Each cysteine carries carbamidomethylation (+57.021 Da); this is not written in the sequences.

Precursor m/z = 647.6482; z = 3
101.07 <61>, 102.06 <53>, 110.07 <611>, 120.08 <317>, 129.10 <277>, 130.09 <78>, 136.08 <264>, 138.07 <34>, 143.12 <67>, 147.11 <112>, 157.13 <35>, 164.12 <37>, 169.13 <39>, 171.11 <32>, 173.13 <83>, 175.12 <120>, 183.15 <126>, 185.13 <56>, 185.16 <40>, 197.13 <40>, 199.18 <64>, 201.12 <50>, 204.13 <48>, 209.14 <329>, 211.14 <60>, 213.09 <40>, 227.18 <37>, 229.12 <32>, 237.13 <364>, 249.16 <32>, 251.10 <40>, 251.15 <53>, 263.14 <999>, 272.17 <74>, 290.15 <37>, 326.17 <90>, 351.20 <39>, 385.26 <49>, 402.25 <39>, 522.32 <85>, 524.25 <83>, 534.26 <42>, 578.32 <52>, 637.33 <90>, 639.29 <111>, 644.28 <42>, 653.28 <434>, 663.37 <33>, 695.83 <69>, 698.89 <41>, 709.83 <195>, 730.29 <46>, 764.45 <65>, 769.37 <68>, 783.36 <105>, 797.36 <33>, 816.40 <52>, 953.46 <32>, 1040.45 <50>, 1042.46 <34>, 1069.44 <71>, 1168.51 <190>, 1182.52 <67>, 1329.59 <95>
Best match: HVSEAICNEQHLFLPF
Probability: 0.99
Other candidates: -
PTMs: only the fixed ones
Molecular formula: C88H129N23O25S
Monoisotopic mass: 1939.9251 Da
Precursor mass error: -1.2 ppm
Share of listed intensity explained: 61%
Bonds covered: 10 of 15
Observed mass: 1939.923 Da
Cleavage: one end was not made by the enzyme
Peak identities: {"101.07": "imm(Q)", "102.06": "imm(E)", "110.07": "imm(H)", "120.08": "imm(F)", "157.13": "internal-AI-28", "183.15": "internal-LP-28", "185.13": "internal-AI", "209.14": "a2", "211.14": "internal-LP", "237.13": "b2", "251.15": "internal-HL", "263.14": "y2", "524.25": "b5", "637.33": "b6", "644.28": "b11-18^2", "653.28": "b11^2", "709.83": "b12^2", "769.37": "a7", "783.36": "b13^2", "797.36": "b7", "1040.45": "b9", "1168.51": "b10"}

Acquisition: Protein cleavage by trypsin. Mass spectrometer: Q Exactive HF-X.